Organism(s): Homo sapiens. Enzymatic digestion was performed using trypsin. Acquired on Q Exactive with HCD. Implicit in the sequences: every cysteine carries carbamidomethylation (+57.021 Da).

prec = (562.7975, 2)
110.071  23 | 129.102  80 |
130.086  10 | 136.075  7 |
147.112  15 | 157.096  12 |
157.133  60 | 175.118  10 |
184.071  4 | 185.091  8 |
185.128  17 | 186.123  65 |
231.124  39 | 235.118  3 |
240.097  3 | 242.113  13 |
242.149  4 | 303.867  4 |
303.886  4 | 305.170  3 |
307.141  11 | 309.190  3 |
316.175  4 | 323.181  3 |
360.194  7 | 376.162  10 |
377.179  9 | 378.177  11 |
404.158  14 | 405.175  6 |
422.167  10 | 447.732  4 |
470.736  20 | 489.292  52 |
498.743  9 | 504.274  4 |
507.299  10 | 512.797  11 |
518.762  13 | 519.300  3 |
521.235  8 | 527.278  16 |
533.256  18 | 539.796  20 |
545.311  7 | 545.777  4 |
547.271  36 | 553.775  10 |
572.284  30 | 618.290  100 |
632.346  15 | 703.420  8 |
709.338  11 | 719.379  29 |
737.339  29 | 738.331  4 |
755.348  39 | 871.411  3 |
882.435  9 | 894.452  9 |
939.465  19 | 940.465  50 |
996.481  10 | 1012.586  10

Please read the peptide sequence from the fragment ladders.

The precursor ion at m/z 562.7975 carries charge 2+, so its neutral mass is 1123.580 Da.

The y ladder begins at 19.018 (water plus a proton) and is read from the C-terminus:
y1 147.112: +128.094 = K
y2 307.141: +160.029 = C(+57.02)
y3 422.167: +115.026 = a mass that would fit D
y4 521.235: +99.068 = V
y5 618.290: +97.055 = P
y6 755.348: +137.058 = H
y8 940.465: +185.117 = a gap (could be G + K, in either order)
Last y ion to MH+: 184.12 = a gap (could be A + L/I, in either order)

The b series goes from the N-terminus, and its starting value is a proton (1.007):
b2 185.128: +184.121 = a gap (could be A + L/I, in either order)
b3 242.149: +57.021 = G
b5 507.299: +265.150 = a gap (could be H + K, in either order)
b7 703.420: +196.121 = a gap (could be P + V, in either order)
Delta (MH+ - H2O - last b): 403.16 = a gap, not read here

From b 242.149, y 755.348 and the neutral mass: 128.10 = K

What the steps support is [184.121 Da]GKHPV[115.026 Da]CK; they leave the rest open.

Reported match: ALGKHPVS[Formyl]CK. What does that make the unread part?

- AL: calculated 184.121, observed 184.121
- S[Formyl]: calculated 115.027, observed 115.026
Whole peptide: calculated 1123.581 Da, measured 1123.580.

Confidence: 0.90
Identified fragments:
m/z 618.29: y5
m/z 129.10: y1-H2O
m/z 186.12: int. GK
m/z 157.13: a2
m/z 489.29: b5-H2O
m/z 940.47: y8
m/z 755.35: y6
m/z 737.34: y6-H2O
m/z 110.07: H immonium
m/z 470.74: y8^2
m/z 185.13: b2
m/z 527.28: y9^2
m/z 147.11: y1
m/z 404.16: y3-H2O
m/z 518.76: y9-NH3^2
m/z 378.18: y6^2
m/z 307.14: y2
m/z 422.17: y3
m/z 507.30: b5
m/z 130.09: y1-NH3
m/z 521.24: y4
m/z 703.42: b7
m/z 738.33: y6-NH3
m/z 242.15: b3
m/z 235.12: int. HP
m/z 323.18: int. GKH